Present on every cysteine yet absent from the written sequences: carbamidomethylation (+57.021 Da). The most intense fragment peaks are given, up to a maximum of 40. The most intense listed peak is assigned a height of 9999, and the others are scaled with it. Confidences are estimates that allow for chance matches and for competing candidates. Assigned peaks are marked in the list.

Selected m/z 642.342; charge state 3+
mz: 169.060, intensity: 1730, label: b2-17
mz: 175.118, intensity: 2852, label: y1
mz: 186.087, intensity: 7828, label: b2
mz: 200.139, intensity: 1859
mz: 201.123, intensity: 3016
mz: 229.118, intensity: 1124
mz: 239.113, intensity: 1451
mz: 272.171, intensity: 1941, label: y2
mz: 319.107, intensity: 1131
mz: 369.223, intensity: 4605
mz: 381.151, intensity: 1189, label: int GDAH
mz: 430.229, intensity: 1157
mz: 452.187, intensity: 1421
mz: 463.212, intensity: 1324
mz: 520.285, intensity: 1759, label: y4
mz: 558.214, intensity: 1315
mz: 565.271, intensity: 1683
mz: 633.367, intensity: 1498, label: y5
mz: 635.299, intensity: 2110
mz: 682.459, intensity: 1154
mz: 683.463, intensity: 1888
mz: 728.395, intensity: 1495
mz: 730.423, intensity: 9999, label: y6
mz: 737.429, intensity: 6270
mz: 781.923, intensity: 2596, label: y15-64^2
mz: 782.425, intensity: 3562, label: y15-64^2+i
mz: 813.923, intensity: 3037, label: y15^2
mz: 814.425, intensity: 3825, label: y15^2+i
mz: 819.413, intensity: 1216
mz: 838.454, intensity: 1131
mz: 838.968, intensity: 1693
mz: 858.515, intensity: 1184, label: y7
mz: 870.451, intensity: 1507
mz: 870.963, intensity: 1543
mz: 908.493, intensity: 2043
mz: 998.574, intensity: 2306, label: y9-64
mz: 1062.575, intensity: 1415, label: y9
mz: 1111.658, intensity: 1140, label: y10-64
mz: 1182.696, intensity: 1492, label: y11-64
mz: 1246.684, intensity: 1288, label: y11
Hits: {"ANIGDAHALGM(ox)KPLTFPR": 0.99}
Modified residues: oxidation on M11
Monoisotopic mass: 1923.9989 Da
Cleavages seen: 10 of 17
Observed mass: 1924.004 Da
Residues whose order the peaks leave open: A1-N2, G4-H7, A8-L9, G10-M11, T15-F16

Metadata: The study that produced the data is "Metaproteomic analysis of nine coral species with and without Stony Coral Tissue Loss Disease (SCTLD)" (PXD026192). Protease for the digest: trypsin. Spectra were acquired on Orbitrap Fusion Lumos.